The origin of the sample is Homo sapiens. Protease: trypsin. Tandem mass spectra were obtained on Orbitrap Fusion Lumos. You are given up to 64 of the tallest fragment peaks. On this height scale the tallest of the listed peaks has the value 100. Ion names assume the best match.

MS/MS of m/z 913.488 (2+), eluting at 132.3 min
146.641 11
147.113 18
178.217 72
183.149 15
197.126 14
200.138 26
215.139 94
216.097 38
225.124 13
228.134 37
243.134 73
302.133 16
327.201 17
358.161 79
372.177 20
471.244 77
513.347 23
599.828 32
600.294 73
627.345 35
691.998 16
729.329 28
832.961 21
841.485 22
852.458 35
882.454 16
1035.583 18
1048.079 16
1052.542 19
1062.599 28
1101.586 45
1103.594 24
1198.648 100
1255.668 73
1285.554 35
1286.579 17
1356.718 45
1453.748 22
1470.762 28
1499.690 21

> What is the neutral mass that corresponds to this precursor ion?
1824.961 Da, obtained as 2 × (m/z − 1.00728).

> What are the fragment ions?
147.113: y1 +K
627.345: y5
841.485: y7 +TL
1101.586: y9 +PY
1198.648: y10 +P
599.828: y10++
1255.668: y11 +G
1356.718: y12 +T
1470.762: y13 +N
243.134: b2 +EL
225.124: b2-H2O
215.139: a2
200.138: int(IN-CO)
216.097: int(NT)
228.134: int(IN)

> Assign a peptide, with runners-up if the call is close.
{"ELINTGPPYTLYFGIK": "99%"}

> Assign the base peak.
The peak at m/z 1198.648 is the ion y10, which here means the last 10 residues (PPYTLYFGIK), charge 1+.

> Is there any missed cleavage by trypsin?
No.

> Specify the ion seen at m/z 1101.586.
m/z 1101.586 is labelled y9, which refers to the last 9 residues (PYTLYFGIK), charge 1+.

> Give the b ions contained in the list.
b2.